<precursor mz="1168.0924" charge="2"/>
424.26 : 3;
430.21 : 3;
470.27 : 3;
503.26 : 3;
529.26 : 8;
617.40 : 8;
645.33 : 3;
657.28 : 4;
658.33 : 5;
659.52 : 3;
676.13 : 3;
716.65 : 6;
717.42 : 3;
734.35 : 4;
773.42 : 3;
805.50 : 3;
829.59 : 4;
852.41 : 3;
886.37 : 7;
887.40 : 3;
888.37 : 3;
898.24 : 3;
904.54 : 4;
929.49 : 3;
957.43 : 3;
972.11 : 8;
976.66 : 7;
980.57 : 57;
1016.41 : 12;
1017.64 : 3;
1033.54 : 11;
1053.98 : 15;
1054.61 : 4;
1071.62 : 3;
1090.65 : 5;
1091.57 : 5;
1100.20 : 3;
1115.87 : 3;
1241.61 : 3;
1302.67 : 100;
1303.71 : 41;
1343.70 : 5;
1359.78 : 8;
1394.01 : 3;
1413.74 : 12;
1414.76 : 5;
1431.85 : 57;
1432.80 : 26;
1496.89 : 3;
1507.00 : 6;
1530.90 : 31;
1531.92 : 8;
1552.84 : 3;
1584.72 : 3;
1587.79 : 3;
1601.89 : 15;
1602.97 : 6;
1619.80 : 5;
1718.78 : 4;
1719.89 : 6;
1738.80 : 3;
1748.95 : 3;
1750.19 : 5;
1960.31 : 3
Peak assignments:
y4	503.26
y5 +N	617.40
y7 +IV	829.59
y8 +F	976.66
y9 +N	1090.65
y11 +PD	1302.67
y12 +E	1431.85
y13 +V	1530.90
y14 +A	1601.89
y15 +F	1748.95
y17^2 +PN	980.57
y18^2 +F	1053.98
b6	734.35
b7 +A	805.50
b8 +V	904.54
b9 +E	1033.54
b12 +PDN	1359.78
b14 +FI	1619.80
b15 +V	1718.78
y12-H2O	1413.74
b9-NH3	1016.41
y9 isotope	1091.57
y11 isotope	1303.71
y12 isotope	1432.80
y13 isotope	1531.92
Top candidate: DLFPNFAVEPDNFIVNDLQK (good, 90%)
Chemical formula: C108H159N25O33; Calculated monoisotopic mass: 2334.1532 Da; Precursor mass error: +7.3 ppm; Explained intensity: 74%; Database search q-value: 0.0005; Protein: Uncharacterized protein (mhp350, Q600V4); Position in protein: 436-455; Species: Mesomycoplasma hyopneumoniae; Measured neutral mass: 2334.170 Da

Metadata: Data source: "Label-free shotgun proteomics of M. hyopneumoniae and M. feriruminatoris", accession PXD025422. The study covers Mesomycoplasma hyopneumoniae 232 and Mycoplasma feriruminatoris. Proteins were proteolysed with trypsin. Instrument = LTQ Orbitrap Velos; fragmentation = CID. MS2 resolution: low (0.5 m/z tolerance).